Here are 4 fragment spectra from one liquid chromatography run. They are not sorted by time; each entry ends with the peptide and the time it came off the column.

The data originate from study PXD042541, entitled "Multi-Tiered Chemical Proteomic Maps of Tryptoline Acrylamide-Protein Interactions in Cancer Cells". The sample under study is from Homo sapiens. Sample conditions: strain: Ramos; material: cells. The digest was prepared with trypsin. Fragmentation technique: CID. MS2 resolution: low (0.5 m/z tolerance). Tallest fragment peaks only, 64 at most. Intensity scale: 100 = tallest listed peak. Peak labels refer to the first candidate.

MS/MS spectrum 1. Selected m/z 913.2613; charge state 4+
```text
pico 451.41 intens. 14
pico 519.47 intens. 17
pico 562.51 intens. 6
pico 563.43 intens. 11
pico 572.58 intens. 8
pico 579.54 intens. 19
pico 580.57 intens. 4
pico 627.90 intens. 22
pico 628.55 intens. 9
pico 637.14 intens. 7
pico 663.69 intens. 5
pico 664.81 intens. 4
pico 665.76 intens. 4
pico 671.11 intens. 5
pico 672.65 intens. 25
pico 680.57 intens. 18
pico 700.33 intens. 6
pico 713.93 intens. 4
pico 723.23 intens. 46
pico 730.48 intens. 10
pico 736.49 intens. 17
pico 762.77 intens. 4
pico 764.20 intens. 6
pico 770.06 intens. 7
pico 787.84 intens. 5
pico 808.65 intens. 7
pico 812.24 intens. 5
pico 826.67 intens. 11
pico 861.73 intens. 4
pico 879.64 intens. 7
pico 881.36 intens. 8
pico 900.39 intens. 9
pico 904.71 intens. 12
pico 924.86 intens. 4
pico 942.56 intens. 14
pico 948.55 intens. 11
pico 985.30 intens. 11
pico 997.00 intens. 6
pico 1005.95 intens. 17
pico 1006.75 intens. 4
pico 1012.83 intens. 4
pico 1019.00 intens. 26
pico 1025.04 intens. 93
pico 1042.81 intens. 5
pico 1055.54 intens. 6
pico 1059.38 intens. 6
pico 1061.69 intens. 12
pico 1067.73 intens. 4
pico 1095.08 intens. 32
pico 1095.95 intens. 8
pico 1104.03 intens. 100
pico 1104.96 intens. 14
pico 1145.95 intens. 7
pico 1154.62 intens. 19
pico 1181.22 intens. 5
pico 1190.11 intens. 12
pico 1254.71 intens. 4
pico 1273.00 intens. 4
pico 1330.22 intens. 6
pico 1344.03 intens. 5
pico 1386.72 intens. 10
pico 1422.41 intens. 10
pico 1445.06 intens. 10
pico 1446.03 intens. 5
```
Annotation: 451.41 = y1 +K[TMTpro], 579.54 = y2 +Q, 680.57 = y3 +T, 879.64 = y5 +AQ, 1005.95 = y12 2+, 1055.54 = y13 2+ +V, 1104.03 = y14 2+ +P, 736.49 = y14 3+, 1154.62 = y15 2+ +T, 1190.11 = y16 2+ +A, 942.56 = y20 3+, 519.47 = b2 +[TMTpro]-DV, 826.67 = b5 +PPL, 1042.81 = b7 +SE, 672.65 = b10 2+ +TEA, 723.23 = b11 2+ +T, 1386.72 = b20 2+, 562.51 = y2-NH3, 861.73 = y5-H2O, 812.24 = b13-H2O 2+, 580.57 = y2 iso1
Call: [TMTpro]-DVPPLSETEATPVPIK[TMTpro]DMEIAQTQK[TMTpro]
Confidence: 99%
Not ruled out: nothing close
RT (min): 106.9

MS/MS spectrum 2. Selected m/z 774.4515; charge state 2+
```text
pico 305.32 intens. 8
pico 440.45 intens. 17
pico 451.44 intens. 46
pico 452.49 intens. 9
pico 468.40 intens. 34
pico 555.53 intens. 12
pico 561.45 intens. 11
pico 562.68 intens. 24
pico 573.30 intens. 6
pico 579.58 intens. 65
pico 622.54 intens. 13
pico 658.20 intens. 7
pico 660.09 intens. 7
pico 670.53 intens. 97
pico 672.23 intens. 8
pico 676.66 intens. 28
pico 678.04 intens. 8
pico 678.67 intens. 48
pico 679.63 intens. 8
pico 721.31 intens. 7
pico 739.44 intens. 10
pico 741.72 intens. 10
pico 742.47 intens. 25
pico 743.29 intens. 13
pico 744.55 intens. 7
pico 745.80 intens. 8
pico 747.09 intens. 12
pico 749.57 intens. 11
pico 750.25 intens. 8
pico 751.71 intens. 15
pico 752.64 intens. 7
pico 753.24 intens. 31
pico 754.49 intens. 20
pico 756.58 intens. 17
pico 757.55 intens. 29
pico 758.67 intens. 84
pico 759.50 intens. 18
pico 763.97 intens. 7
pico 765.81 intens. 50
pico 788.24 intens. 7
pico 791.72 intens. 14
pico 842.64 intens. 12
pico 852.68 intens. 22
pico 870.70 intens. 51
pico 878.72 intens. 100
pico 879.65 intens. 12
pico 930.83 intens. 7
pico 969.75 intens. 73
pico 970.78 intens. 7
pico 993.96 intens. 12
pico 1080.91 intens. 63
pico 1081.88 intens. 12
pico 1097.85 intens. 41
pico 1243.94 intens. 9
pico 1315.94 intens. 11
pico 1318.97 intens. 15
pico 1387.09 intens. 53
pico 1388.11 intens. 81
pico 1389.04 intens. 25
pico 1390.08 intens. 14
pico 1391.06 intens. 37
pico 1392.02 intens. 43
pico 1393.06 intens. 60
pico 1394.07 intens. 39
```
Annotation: 451.44 = y1 +K[TMTpro], 579.58 = y2 +Q, 678.67 = y3 +V, 791.72 = y4 +L, 878.72 = y5 +S, 993.96 = y6 +D, 1080.91 = y7 +S, 468.40 = b1 +[TMTpro]-Y, 555.53 = b2 +S, 670.53 = b3 +D, 757.55 = b4 +S, 870.70 = b5 +L, 969.75 = b6 +V, 1097.85 = b7 +Q, 561.45 = y2-H2O, 562.68 = y2-NH3, 739.44 = b4-H2O, 852.68 = b5-H2O, 440.45 = a1, 842.64 = a5, 765.81 = prec-H2O 2+, 452.49 = y1 iso1, 679.63 = y3 iso1, 879.65 = y5 iso1, 970.78 = b6 iso1, 1081.88 = y7 iso1
Call: [TMTpro]-YSDSLVQK[TMTpro]
Confidence: 99%
Not ruled out: nothing close
RT (min): 39.7

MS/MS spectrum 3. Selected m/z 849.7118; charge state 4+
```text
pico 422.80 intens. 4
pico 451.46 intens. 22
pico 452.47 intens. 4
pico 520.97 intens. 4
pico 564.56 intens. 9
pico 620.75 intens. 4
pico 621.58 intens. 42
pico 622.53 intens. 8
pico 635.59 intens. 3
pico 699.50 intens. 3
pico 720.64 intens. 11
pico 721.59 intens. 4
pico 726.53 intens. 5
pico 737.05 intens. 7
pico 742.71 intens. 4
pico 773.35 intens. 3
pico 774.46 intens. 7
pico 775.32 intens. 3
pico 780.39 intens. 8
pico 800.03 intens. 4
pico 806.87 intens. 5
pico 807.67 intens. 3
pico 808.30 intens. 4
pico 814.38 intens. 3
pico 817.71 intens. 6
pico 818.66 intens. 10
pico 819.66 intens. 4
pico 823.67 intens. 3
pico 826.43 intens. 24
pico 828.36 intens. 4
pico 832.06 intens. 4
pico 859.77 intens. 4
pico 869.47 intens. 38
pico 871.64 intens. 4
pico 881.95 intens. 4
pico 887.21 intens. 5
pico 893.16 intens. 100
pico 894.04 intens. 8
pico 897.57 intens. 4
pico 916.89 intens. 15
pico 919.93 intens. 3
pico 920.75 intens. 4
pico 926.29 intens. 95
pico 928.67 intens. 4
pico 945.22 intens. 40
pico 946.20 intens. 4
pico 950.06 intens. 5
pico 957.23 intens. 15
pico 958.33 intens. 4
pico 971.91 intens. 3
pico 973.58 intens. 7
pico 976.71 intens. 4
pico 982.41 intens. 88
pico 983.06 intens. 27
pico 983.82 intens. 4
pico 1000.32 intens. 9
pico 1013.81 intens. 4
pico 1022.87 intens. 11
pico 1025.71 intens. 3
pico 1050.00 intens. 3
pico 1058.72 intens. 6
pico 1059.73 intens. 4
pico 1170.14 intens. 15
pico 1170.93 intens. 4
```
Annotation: 451.46 = y1 +K[TMTpro], 564.56 = y2 +L, 621.58 = y3 +G, 720.64 = y4 +V, 920.75 = y6 +EA, 1000.32 = y13 2+, 1170.14 = y16 2+ +PLE, 780.39 = y16 3+, 1058.72 = b7, 957.23 = b15 2+, 1022.87 = b16 2+ +M, 869.47 = b18 3+ +K[TMTpro]E, 926.29 = b20 3+ +AV, 945.22 = b21 3+ +G, 826.43 = b5-H2O or b17 3+, 452.47 = y1 iso1, 622.53 = y3 iso1, 721.59 = y4 iso1, 1059.73 = b7 iso1
Call: [TMTpro]-GHDDDLTPLEGSLEEMK[TMTpro]EAVGLK[TMTpro]
Confidence: 99%
Not ruled out: nothing close
RT (min): 137.2

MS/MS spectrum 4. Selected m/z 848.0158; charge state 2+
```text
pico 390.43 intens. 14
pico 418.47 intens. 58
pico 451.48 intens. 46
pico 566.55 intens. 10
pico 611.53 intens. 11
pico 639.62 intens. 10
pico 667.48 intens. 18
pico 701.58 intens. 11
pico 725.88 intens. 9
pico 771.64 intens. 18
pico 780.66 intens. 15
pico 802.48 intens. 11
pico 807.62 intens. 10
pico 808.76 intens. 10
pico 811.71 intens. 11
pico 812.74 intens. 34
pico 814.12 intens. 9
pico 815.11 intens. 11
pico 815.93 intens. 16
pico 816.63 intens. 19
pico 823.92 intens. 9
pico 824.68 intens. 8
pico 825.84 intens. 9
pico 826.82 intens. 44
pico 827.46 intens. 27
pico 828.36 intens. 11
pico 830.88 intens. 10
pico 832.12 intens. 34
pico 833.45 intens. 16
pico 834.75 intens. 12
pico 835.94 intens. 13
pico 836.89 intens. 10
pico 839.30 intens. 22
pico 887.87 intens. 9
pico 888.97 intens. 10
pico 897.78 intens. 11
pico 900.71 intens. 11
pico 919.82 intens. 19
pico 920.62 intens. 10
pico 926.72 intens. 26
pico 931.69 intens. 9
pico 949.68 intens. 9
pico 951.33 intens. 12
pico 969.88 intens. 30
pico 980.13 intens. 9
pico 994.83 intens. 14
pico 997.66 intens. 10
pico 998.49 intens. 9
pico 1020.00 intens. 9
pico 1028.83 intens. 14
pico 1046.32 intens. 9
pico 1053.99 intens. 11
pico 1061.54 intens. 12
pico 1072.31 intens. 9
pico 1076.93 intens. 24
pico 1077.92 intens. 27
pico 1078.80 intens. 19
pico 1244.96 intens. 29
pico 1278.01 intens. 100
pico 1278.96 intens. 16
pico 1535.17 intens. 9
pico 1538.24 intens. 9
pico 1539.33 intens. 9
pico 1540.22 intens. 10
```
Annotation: 451.48 = y1 +K[TMTpro], 566.55 = y2 +D, 667.48 = y3 +T, 780.66 = y4 +I, 994.83 = y6 +TL, 1278.01 = y9 +PGE, 639.62 = y9 2+, 418.47 = b1 +[TMTpro]-L, 701.58 = b4 +PGE, 1028.83 = b7 +TLI, 1244.96 = b9 +TD, 897.78 = b6-H2O, 390.43 = a1, 839.30 = prec-H2O 2+, 1278.96 = y9 iso1
Call: [TMTpro]-LPGETLITDK[TMTpro]
Confidence: 99%
Not ruled out: nothing close
RT (min): 81.0